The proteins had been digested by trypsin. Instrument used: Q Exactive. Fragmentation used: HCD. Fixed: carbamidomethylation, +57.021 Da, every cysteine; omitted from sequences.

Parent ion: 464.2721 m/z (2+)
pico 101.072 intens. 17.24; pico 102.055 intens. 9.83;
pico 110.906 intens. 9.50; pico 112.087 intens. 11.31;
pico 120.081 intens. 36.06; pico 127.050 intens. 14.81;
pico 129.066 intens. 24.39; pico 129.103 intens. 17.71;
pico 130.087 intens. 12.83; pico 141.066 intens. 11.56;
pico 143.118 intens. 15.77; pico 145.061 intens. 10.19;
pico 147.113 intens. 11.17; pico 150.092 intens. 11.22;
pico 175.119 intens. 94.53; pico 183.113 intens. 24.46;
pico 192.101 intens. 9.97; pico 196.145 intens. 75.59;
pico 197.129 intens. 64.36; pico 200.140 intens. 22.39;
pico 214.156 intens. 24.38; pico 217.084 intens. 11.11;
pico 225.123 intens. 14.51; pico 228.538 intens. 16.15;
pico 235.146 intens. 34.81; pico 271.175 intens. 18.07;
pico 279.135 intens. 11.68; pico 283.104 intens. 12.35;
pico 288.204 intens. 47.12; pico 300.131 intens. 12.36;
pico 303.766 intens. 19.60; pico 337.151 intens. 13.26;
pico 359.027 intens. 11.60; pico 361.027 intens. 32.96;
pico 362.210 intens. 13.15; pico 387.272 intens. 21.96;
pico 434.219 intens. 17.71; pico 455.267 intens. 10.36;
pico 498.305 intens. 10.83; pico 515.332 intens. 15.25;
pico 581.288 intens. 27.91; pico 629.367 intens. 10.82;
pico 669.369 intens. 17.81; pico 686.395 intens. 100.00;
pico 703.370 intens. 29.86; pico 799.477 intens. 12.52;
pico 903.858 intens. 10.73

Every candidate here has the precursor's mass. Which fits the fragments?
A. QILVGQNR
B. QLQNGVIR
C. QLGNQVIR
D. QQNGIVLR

Best fit: C
Matched b and y ions: 3 for A, 5 for B, 7 for C and 4 for D.

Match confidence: 99%
Identified fragments: 175.119 = y1 | 288.204 = y2 | 387.272 = y3 | 515.332 = y4 | 629.367 = y5 | 686.395 = y6 | 799.477 = y7 | 498.305 = y4-NH3 | 669.369 = y6-NH3 | 225.123 = b2-NH3 | 101.072 = a1 | 214.156 = a2 | 271.175 = a3 | 455.267 = p-H2O++ | 300.131 = int GNQ | 112.087 = immonium R-NH3